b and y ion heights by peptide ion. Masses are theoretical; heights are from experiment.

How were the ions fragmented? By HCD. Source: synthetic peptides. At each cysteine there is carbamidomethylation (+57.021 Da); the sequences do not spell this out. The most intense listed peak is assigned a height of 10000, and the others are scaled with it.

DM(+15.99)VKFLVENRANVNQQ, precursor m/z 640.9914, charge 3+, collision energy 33
147.076 | 7505 [y(1)+]; 263.070 | 8872 [b(2)+]; 275.135 | 1034 [y(2)+]; 362.138 | 3208 [b(3)+]; 375.696 | 358 [b(6)++]; 389.178 | 519 [y(3)+]
488.246 | 252 [y(4)+]; 490.233 | 897 [b(4)+]; 624.824 | 1395 [b(10)++]; 637.301 | 2798 [b(5)+]; 660.342 | 1471 [b(11)++]; 717.364 | 10000 [b(12)++]
750.385 | 3457 [b(6)+]; 766.898 | 3237 [b(13)++]; 823.920 | 3901 [b(14)++]; 849.454 | 1093 [b(7)+]; 887.949 | 777 [b(15)++]; 943.470 | 320 [y(8)+]
978.496 | 321 [b(8)+]

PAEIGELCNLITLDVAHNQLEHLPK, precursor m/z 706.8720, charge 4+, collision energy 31
147.113 | 615 [y(1)+]; 169.097 | 757 [b(2)+]; 244.166 | 3516 [y(2)+]; 298.140 | 1771 [b(3)+]; 357.250 | 528 [y(3)+]; 411.224 | 1394 [b(4)+]
468.245 | 291 [b(5)+]; 494.309 | 452 [y(4)+]; 558.301 | 450 [y(9)++]; 593.820 | 591 [y(10)++]; 597.288 | 3613 [b(6)+]; 623.351 | 323 [y(5)+]
643.354 | 1184 [y(11)++]; 652.362 | 629 [y(17)+++]; 700.868 | 2496 [y(12)++]; 710.372 | 2130 [b(7)+]; 736.435 | 192 [y(6)+]; 743.400 | 352 [y(19)+++]
757.410 | 2001 [y(13)++]; 786.414 | 208 [y(20)+++]; 805.421 | 175 [y(21)+++]; 807.934 | 10000 [y(14)++]; 864.476 | 6011 [y(15)++]; 870.403 | 706 [b(8)+]
921.018 | 656 [y(16)++]; 978.039 | 796 [y(17)++]; 978.537 | 1322 [y(8)+]; 984.445 | 1832 [b(9)+]; 1058.054 | 216 [y(18)++]; 1097.530 | 1108 [b(10)+]
1115.596 | 392 [y(9)+]; 1186.633 | 293 [y(10)+]

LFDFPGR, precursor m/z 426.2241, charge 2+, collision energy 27
175.119 | 334 [y(1)+]; 232.140 | 130 [y(2)+]; 238.634 | 69 [y(4)++]; 261.160 | 1257 [b(2)+]; 329.193 | 2170 [y(3)+]; 369.682 | 167 [y(6)++]
376.187 | 925 [b(3)+]; 476.262 | 5684 [y(4)+]; 523.255 | 15 [b(4)+]; 591.289 | 10000 [y(5)+]; 738.357 | 3193 [y(6)+]

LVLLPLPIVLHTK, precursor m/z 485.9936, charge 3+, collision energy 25
213.160 | 4080 [b(2)+]; 248.160 | 195 [y(2)+]; 326.244 | 1768 [b(3)+]; 385.219 | 257 [y(3)+]; 404.258 | 3506 [y(7)++]; 439.328 | 1022 [b(4)+]
460.800 | 197 [y(8)++]; 498.303 | 566 [y(4)+]; 509.326 | 10000 [y(9)++]; 536.381 | 653 [b(5)+]; 565.868 | 1895 [y(10)++]; 597.372 | 1145 [y(5)+]
622.410 | 1399 [y(11)++]; 649.465 | 434 [b(6)+]; 671.945 | 334 [y(12)++]; 710.456 | 336 [y(6)+]; 807.509 | 5220 [y(7)+]; 1017.646 | 2666 [y(9)+]

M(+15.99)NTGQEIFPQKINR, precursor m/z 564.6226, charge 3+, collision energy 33
175.119 | 674 [y(1)+]; 262.086 | 2260 [b(2)+]; 265.674 | 142 [y(4)++]; 289.162 | 563 [y(2)+]; 329.703 | 136 [y(5)++]; 363.133 | 699 [b(3)+]
378.230 | 5957 [y(6)++]; 402.246 | 1278 [y(3)+]; 420.155 | 145 [b(4)+]; 451.764 | 2546 [y(7)++]; 508.306 | 573 [y(8)++]; 530.341 | 1770 [y(4)+]
548.213 | 313 [b(5)+]; 572.827 | 1098 [y(9)++]; 636.857 | 512 [y(10)++]; 658.399 | 1356 [y(5)+]; 665.367 | 2454 [y(11)++]; 677.256 | 959 [b(6)+]
715.891 | 1495 [y(12)++]; 755.452 | 10000 [y(6)+]; 772.913 | 473 [y(13)++]; 790.340 | 300 [b(7)+]; 902.521 | 3245 [y(7)+]; 1015.605 | 834 [y(8)+]
1144.647 | 632 [y(9)+]; 1329.727 | 58 [y(11)+]

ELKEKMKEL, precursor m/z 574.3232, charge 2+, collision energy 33
132.102 | 1477 [y(1)+]; 243.134 | 10000 [b(2)+]; 389.239 | 3025 [y(3)+]; 444.255 | 1980 [b(7)++]; 453.260 | 6763 [y(7)++]; 500.271 | 5625 [b(4)+]
508.776 | 6748 [b(8)++]; 509.802 | 3325 [y(8)++]; 520.280 | 2690 [y(4)+]; 648.375 | 3918 [y(5)+]; 759.407 | 2920 [b(6)+]; 777.417 | 5630 [y(6)+]
887.502 | 2151 [b(7)+]; 905.512 | 5962 [y(7)+]; 1016.544 | 820 [b(8)+]

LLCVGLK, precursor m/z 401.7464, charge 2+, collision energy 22
147.113 | 281 [y(1)+]; 227.175 | 2302 [b(2)+]; 288.662 | 240 [y(5)++]; 317.218 | 459 [y(3)+]; 345.204 | 244 [y(6)++]; 387.206 | 290 [b(3)+]
416.287 | 620 [y(4)+]; 543.296 | 77 [b(5)+]; 576.317 | 10000 [y(5)+]; 689.401 | 3408 [y(6)+]

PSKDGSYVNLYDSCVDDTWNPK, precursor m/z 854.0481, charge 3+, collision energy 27
147.113 | 627 [y(1)+]; 185.092 | 399 [b(2)+]; 244.166 | 5908 [y(2)+]; 313.187 | 1345 [b(3)+]; 358.208 | 2988 [y(3)+]; 417.703 | 367 [b(8)++]
428.214 | 836 [b(4)+]; 474.725 | 3857 [b(9)++]; 485.235 | 303 [b(5)+]; 531.267 | 4019 [b(10)++]; 544.288 | 1492 [y(4)+]; 567.748 | 855 [y(9)++]
572.267 | 767 [b(6)+]; 611.264 | 663 [y(10)++]; 612.798 | 995 [b(11)++]; 645.336 | 2308 [y(5)+]; 670.312 | 4722 [b(12)++]; 713.828 | 782 [b(13)++]
735.331 | 2007 [b(7)+]; 750.309 | 860 [y(12)++]; 760.362 | 2366 [y(6)+]; 793.843 | 856 [b(14)++]; 834.399 | 3533 [b(8)+]; 843.377 | 761 [b(15)++]
863.872 | 362 [y(14)++]; 875.389 | 10000 [y(7)+]; 900.891 | 504 [b(16)++]; 948.442 | 3442 [b(9)+]; 958.404 | 407 [b(17)++]; 974.458 | 6528 [y(8)+]
1008.928 | 305 [b(18)++]; 1061.526 | 3369 [b(10)+]; 1134.488 | 3054 [y(9)+]; 1158.989 | 798 [b(20)++]; 1221.521 | 4951 [y(10)+]; 1224.589 | 1118 [b(11)+]
1336.547 | 6987 [y(11)+]; 1339.616 | 1266 [b(12)+]; 1426.649 | 347 [b(13)+]; 1499.611 | 3870 [y(12)+]; 1612.695 | 482 [y(13)+]

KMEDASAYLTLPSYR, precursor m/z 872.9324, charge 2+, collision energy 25
175.119 | 6440 [y(1)+]; 504.212 | 4602 [b(4)+]; 522.267 | 10000 [y(4)+]; 575.249 | 1301 [b(5)+]; 635.351 | 1865 [y(5)+]; 733.319 | 1788 [b(7)+]
736.399 | 2023 [y(6)+]; 849.483 | 4177 [y(7)+]; 896.382 | 3655 [b(8)+]; 1009.466 | 2142 [b(9)+]; 1012.546 | 4150 [y(8)+]; 1083.583 | 4009 [y(9)+]
1170.615 | 6431 [y(10)+]; 1356.679 | 3020 [y(12)+]; 1485.722 | 5527 [y(13)+]; 1616.762 | 2184 [y(14)+]

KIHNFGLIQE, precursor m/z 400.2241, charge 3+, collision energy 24
148.060 | 5591 [y(1)+]; 242.186 | 83 [b(2)+]; 247.148 | 52 [b(4)++]; 276.119 | 315 [y(2)+]; 349.193 | 1002 [b(6)++]; 379.245 | 243 [b(3)+]
405.735 | 10000 [b(7)++]; 462.277 | 6328 [b(8)++]; 493.288 | 76 [b(4)+]; 526.306 | 1150 [b(9)++]; 640.357 | 166 [b(5)+]; 697.378 | 718 [b(6)+]
810.462 | 7271 [b(7)+]; 923.546 | 1035 [b(8)+]

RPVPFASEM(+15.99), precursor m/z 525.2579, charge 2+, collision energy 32
166.053 | 10000 [y(1)+]; 225.645 | 106 [b(4)++]; 254.161 | 1076 [b(2)+]; 295.096 | 916 [y(2)+]; 299.179 | 37 [b(5)++]; 334.698 | 123 [b(6)++]
353.230 | 4700 [b(3)+]; 378.214 | 96 [b(7)++]; 382.128 | 1044 [y(3)+]; 450.282 | 199 [b(4)+]; 453.165 | 343 [y(4)+]; 597.351 | 2396 [b(5)+]
600.233 | 92 [y(5)+]; 668.388 | 4365 [b(6)+]; 697.286 | 1093 [y(6)+]; 755.420 | 3098 [b(7)+]; 796.355 | 82 [y(7)+]; 884.462 | 4746 [b(8)+]

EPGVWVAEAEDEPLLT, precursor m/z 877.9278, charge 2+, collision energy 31
227.103 | 539 [b(2)+]; 233.150 | 4509 [y(2)+]; 383.193 | 1108 [b(4)+]; 443.286 | 4324 [y(4)+]; 569.272 | 1316 [b(5)+]; 668.340 | 3452 [b(6)+]
739.377 | 2881 [b(7)+]; 868.420 | 3403 [b(8)+]; 939.457 | 3672 [b(9)+]; 1068.500 | 2847 [b(10)+]; 1183.527 | 3528 [b(11)+]; 1312.569 | 10000 [b(12)+]
1522.706 | 773 [b(14)+]

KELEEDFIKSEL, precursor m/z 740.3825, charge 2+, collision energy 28
132.102 | 395 [y(1)+]; 258.145 | 1155 [b(2)+]; 261.145 | 382 [y(2)+]; 348.177 | 1713 [y(3)+]; 371.229 | 1547 [b(3)+]; 476.271 | 7173 [y(4)+]
500.271 | 1007 [b(4)+]; 566.798 | 285 [b(9)++]; 589.356 | 1389 [y(5)+]; 610.314 | 3380 [b(10)++]; 629.314 | 1166 [b(5)+]; 674.835 | 7081 [b(11)++]
736.424 | 1298 [y(6)+]; 744.341 | 2971 [b(6)+]; 851.451 | 957 [y(7)+]; 891.409 | 3883 [b(7)+]; 980.494 | 1396 [y(8)+]; 1004.494 | 10000 [b(8)+]
1109.536 | 1352 [y(9)+]; 1132.589 | 2879 [b(9)+]; 1219.620 | 458 [b(10)+]; 1222.620 | 2345 [y(10)+]; 1351.663 | 1171 [y(11)+]